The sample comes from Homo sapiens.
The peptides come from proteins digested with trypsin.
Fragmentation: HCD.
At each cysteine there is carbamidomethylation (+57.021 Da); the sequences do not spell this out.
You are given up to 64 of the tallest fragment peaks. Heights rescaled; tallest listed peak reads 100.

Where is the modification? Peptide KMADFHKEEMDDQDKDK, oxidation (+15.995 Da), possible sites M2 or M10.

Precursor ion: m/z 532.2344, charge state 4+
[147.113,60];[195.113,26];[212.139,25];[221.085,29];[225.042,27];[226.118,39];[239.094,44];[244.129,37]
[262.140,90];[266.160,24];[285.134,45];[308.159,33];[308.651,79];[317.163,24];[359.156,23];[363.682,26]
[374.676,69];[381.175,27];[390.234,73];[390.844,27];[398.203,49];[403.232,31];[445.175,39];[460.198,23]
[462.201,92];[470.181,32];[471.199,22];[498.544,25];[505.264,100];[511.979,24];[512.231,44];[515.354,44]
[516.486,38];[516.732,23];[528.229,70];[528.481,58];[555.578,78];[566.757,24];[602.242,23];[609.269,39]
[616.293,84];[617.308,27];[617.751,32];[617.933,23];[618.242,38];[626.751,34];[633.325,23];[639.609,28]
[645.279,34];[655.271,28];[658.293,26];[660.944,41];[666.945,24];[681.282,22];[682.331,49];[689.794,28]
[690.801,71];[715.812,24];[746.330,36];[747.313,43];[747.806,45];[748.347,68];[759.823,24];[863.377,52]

M2 fits b4 at 462.201, y13^3+ at 555.578 and y11^2+ at 690.801; the alternative, M10, fails to. M2 is the modified position, so the peptide reads KM[+15.9949]ADFHKEEMDDQDKDK.

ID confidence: 0.99
Matched peaks: 147.113 = y1; 212.139 = b2-64; 244.129 = y2-18; 262.140 = y2; 266.160 = int(HK); 285.134 = int(FH); 308.159 = y5-18^2+; 308.651 = y5-17^2+; 317.163 = y5^2+; 359.156 = int(DKD); 374.676 = y6^2+; 390.234 = y3; 398.203 = b4-64; 445.175 = b4-17; 460.198 = b11^3+; 462.201 = b4; 471.199 = int(ADFH); 498.544 = b12^3+; 505.264 = y4; 555.578 = y13^3+; 566.757 = b9^2+; 609.269 = b5; 616.293 = y5-17; 617.751 = y10-18^2+; 618.242 = y10-17^2+; 626.751 = y10^2+; 633.325 = y5; 681.282 = b11-17^2+; 682.331 = b6-64; 689.794 = b11^2+; 690.801 = y11^2+; 746.330 = b6; 747.313 = b12^2+; 748.347 = y6; 863.377 = y7